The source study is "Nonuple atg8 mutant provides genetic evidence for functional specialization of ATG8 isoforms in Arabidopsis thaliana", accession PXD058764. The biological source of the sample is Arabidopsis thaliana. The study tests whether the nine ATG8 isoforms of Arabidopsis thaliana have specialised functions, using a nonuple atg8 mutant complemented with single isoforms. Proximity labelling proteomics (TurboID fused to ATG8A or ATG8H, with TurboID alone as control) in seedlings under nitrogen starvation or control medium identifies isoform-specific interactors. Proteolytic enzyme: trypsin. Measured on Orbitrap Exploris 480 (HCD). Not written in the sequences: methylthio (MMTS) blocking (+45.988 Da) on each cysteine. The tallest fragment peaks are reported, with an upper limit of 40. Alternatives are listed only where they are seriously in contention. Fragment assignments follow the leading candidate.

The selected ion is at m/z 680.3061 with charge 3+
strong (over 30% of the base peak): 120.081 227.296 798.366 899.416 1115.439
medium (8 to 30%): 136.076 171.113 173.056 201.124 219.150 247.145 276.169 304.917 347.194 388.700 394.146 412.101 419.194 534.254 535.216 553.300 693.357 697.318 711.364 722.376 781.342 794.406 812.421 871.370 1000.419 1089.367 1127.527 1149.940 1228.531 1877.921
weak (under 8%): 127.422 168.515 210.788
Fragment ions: y2 = 276.169 | y4 = 534.254 | y5 = 697.318 | y6 = 798.366 | y7 = 899.416 | y9 = 1127.527 | b2 = 173.056 | b5 = 535.216 | int(FMD) = 394.146 | immonium F = 120.081 | immonium Y = 136.076
Possible sequences: {"DGSQFVFMDLTTYEETR": "secure"}
Elemental formula: C89H131N21O32S | Monoisotopic mass: 2037.8990 Da | Explained intensity: 37% | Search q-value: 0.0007 | Neutral mass: 2037.896 Da | Order taken from the database: D1-G2, S3-F5, V6-M8, D9-L10, T16-R17